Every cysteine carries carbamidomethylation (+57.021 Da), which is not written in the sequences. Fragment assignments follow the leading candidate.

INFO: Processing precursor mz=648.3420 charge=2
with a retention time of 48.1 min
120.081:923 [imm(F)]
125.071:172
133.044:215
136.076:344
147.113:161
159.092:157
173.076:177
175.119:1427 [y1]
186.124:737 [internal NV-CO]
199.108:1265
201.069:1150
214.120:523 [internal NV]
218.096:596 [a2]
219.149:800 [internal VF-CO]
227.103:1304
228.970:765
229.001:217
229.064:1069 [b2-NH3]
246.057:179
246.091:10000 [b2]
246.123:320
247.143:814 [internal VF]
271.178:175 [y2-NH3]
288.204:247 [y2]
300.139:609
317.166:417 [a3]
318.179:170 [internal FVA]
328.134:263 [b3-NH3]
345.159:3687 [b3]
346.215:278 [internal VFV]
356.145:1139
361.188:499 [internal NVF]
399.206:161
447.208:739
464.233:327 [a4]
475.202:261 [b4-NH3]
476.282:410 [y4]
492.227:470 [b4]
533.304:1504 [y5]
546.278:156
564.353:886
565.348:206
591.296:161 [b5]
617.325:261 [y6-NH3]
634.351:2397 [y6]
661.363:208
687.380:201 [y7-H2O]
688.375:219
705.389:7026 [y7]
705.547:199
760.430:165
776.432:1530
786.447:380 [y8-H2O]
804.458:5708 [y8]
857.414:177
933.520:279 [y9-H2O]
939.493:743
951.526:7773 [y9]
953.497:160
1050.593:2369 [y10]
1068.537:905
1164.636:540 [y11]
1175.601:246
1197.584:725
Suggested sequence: MNVFVATGSTLR [99%]
Mods: none | Monoisotopic mass: 1294.6704 Da | Precursor mass error: -0.7 ppm | Intensity explained: 77% | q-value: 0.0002 | Order not shown by the fragments: S9-T10

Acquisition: Conditions of this sample: organism: Metallosphaera javensis; material: whole cells; treatment: none (host monoculture). The protein sample was treated with trypsin for digestion. Fragment spectra were generated by HCD and measured on Orbitrap Exploris 480.